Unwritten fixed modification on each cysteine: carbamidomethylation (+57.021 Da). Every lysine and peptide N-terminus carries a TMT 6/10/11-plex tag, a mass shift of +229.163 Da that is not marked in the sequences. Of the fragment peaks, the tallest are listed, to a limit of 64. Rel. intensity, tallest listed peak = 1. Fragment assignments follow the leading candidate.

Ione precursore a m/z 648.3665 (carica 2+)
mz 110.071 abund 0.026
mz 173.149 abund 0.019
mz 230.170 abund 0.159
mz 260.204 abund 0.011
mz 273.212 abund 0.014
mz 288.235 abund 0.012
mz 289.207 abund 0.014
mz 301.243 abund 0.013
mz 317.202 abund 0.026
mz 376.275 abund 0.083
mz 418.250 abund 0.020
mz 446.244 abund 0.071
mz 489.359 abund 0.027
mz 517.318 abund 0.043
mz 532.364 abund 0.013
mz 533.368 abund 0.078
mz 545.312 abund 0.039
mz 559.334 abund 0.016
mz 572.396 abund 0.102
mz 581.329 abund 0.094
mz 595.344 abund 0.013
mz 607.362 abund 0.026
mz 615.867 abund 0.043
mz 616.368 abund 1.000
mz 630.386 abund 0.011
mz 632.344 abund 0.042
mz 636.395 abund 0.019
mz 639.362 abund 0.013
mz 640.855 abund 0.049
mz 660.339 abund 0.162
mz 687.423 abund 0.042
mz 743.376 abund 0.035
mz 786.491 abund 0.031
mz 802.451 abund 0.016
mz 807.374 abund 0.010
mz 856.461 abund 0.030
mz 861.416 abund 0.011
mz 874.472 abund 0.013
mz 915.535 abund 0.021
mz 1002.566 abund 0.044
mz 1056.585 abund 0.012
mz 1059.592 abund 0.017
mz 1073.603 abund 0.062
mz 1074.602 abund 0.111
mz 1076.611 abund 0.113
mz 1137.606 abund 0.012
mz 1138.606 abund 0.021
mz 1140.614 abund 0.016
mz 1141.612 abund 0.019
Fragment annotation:
376.275 y1
489.359 y2
636.395 y3
317.202 b1
446.244 b2
545.312 b3
660.339 b4
807.374 b5
572.396 y3-CH4SO
687.423 y4-CH4SO
786.491 y5-CH4SO
915.535 y6-CH4SO
743.376 b5-CH4SO
856.461 b6-CH4SO
289.207 a1
418.250 a2
517.318 a3
632.344 a4
616.368 precursor-CH4SO++
639.362 precursor-H2O++
230.170 cleaved tag
Best candidate: SEVDM(ox)LK
Est. probability: 0.99
Modified residues: oxidation on M5; Chemical formula: C50[13C]8H100N10[15N]2O18S; Monoisotopic mass: 1294.7208 Da; Precursor mass error: -1.8 ppm; Intensity explained: 69%; Protein: Annexin A2 (Anxa2, P07356); Organism: Mus musculus; Measured neutral mass: 1294.718 Da

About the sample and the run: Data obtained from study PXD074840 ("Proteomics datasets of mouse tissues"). In terms of species, the sample is from Mus musculus. Tissue-resolved proteome and N-glycoproteome atlas of adult male and female C57BL/6N mice across many tissues. Each tissue was analysed as a TMT 11-plex set of five males and five females plus a pooled reference. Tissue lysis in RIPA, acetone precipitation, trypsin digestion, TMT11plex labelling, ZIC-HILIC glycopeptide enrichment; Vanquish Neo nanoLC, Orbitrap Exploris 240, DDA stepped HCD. The peptides result from digestion with trypsin. Instrument and fragmentation method: Orbitrap Exploris 240, HCD.